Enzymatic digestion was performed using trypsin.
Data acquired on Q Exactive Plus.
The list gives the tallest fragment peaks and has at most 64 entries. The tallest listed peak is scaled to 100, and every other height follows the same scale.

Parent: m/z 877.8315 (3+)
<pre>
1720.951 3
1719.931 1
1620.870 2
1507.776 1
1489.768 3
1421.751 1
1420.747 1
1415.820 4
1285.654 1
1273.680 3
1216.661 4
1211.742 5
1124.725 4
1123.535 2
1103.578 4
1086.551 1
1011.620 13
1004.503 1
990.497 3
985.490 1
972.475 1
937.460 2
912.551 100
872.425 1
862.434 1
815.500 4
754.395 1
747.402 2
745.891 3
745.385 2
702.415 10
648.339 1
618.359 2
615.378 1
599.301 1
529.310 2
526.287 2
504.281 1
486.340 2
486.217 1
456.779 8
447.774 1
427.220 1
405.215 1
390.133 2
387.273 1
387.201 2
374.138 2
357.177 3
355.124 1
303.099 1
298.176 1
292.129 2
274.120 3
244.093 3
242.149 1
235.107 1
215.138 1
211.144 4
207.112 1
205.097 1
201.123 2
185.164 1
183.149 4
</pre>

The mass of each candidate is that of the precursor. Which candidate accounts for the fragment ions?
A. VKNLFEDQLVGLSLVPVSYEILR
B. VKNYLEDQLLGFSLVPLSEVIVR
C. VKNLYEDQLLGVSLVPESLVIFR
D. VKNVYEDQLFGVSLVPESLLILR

Answer: B

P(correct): 99%
Peak assignments: y3 (387.273), y4 (486.340), y5 (615.378), y6 (702.415), y7 (815.500), y8 (912.551), y8 2+ (456.779), y9 (1011.620), y11 (1211.742), y13 (1415.820), b5 (618.359), b6 (747.402), b7 (862.434), b8 (990.497), b9 (1103.578), b10 (1216.661), b11 (1273.680), b12 (1420.747), b13 (1507.776), b13 2+ (754.395), b14 (1620.870), b15 (1719.931), y8-H2O 2+ (447.774), b2-NH3 (211.144), b8-H2O (972.475), b9-NH3 (1086.551), b13-H2O (1489.768), b13-H2O 2+ (745.385), b13-NH3 2+ (745.891), SL internal (201.123), GF internal (205.097), FS-CO internal (207.112), FS internal (235.107), QL internal (242.149), DQ internal (244.093), GFS-H2O internal (274.120), GFS internal (292.129), PLS internal (298.176), DQL internal (357.177), LGFS internal (405.215), PLSE internal (427.220), LEDQ internal (486.217), PLSEV internal (526.287), b12 iso1 (1421.751)